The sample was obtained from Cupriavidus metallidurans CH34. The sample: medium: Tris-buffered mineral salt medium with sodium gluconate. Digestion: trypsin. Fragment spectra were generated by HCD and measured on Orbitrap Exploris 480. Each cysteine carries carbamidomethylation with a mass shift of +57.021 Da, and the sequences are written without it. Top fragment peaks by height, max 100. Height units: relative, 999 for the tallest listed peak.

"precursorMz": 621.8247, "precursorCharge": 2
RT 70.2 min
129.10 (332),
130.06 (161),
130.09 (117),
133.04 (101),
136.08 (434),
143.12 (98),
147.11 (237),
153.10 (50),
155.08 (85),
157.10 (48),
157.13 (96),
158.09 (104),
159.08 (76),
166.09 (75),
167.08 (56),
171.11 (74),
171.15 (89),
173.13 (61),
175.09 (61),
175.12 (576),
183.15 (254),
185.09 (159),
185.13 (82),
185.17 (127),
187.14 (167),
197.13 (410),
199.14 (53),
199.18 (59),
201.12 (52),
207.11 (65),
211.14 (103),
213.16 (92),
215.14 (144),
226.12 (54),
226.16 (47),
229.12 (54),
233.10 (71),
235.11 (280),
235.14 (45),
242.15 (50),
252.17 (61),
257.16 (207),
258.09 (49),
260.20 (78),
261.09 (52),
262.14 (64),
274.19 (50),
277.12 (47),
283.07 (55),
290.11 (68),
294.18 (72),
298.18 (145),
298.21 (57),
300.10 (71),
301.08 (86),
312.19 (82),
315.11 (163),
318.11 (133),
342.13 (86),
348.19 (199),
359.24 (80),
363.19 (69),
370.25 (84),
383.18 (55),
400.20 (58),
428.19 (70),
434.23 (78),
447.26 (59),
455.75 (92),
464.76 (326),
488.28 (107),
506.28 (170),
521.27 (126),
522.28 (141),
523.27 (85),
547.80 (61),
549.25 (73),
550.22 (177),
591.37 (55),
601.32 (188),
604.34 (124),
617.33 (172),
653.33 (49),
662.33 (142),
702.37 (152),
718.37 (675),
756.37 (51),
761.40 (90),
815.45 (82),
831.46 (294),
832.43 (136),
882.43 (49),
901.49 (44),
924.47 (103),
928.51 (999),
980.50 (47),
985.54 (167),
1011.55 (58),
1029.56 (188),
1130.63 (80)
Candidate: CPGLITPDEIK, 90%
Elemental formula: C54H91N13O18S; Error: +1.8 ppm; Matched intensity: 14%; Bonds covered: 7 of 10; From protein: Succinate--CoA ligase [ADP-forming] subunit alpha (sucD, Q1LR70); Residues: 129-139; Taxon: Cupriavidus metallidurans; Precursor neutral mass: 1241.635 Da; Order not shown by the fragments: C1-P2, P7-E9
Interpreted peaks: 147.11 [y1 +K], 260.20 [y2 +I], 601.32 [y5 +PDE], 702.37 [y6 +T], 815.45 [y7 +I], 985.54 [y9 +GL], 258.09 [b2 +CP], 315.11 [b3 +G], 428.19 [b4 +L], 129.10 [y1-H2O], 130.09 [y1-NH3], 523.27 [b5-H2O], 133.04 [a1], 400.20 [a4]